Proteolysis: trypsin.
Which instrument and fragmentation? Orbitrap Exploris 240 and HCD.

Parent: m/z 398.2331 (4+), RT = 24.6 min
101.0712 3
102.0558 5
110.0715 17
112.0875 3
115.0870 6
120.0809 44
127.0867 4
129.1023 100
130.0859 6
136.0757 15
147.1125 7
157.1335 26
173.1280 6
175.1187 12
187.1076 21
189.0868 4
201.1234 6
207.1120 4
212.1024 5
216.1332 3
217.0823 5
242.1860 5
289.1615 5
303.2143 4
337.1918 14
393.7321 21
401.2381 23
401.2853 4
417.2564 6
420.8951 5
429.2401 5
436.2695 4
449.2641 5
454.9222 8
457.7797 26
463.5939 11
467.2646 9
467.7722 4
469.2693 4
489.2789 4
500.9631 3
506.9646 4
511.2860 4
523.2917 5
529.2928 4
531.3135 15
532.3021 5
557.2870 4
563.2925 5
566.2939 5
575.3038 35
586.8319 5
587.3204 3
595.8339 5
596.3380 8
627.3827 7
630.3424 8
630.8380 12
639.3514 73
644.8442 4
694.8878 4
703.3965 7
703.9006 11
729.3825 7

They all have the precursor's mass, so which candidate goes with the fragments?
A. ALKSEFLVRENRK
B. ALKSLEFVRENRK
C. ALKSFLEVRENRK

A, sequence ALKSEFLVRENRK. The matched b and y ions number 12 for A, 9 for B and 9 for C.

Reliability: 99%
Peak labels:
mz,ion
147.1125,y1+
303.2143,y2+
417.2564,y3+
401.2381,y6++
457.7797,y7++
531.3135,y8++
595.8339,y9++
639.3514,y10++
703.3965,y11++
469.2693,y11+++
506.9646,y12+++
529.2928,b5+
129.1023,y1-H2O+
130.0859,y1-NH3+
449.2641,y7-NH3++
586.8319,y9-H2O++
587.3204,y9-NH3++
630.3424,y10-H2O++
630.8380,y10-NH3++
694.8878,y11-NH3++
511.2860,b5-H2O+
157.1335,a2+
393.7321,prec-H2O++++
189.0868,int SE-CO
216.1332,int KS
217.0823,int SE
242.1860,int LK
102.0558,E immonium
112.0875,R-NH3 immonium
120.0809,F immonium
703.9006,y11++ M+1